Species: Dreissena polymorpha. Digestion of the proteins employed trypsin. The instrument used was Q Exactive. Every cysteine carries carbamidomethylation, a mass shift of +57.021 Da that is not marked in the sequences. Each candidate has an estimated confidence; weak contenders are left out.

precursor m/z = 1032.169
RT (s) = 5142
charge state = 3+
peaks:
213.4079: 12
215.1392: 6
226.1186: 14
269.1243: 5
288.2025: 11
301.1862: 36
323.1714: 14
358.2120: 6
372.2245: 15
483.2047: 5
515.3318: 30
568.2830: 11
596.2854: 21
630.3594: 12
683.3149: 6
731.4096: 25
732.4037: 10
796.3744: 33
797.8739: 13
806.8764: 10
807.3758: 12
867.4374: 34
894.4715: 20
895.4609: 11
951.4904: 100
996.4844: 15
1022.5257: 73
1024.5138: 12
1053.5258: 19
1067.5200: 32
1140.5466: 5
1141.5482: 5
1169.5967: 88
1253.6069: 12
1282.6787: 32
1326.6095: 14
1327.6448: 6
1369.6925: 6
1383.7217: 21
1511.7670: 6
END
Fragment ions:
- 951.4904: y8
- 1169.5967: y10
- 1022.5257: y9
- 796.3744: b7
- 1067.5200: b10
- 1282.6787: y11
- 515.3318: y4
- 731.4096: y6
- 596.2854: internal PPQCI
- 1383.7217: y12
- 894.4715: y7
- 996.4844: b9
- 226.1186: internal PQ
- 323.1714: internal PPQ
- 1253.6069: b11
- 630.3594: y5
- 288.2025: y2
- 683.3149: internal PPQCIS
- 1511.7670: y13
- 215.1392: internal TL
- 483.2047: internal PPQC
- 1141.5482: y21-NH3(2+)
Suggested sequence: AEPPQCISLAWSADGQTLFAGYTDNLIR
Est. probability: 0.99
Modified residues: only the fixed ones | Formula: C137H208N36O44S | Calculated monoisotopic mass: 3093.4866 Da | Explained intensity: 71% | Bonds covered: 15 of 27 | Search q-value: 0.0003 | Source protein: Small ribosomal subunit protein RACK1 (DPMN_025472, A0A9D4LPD0) | Protein positions: 277-304 | Observed mass: 3093.485 Da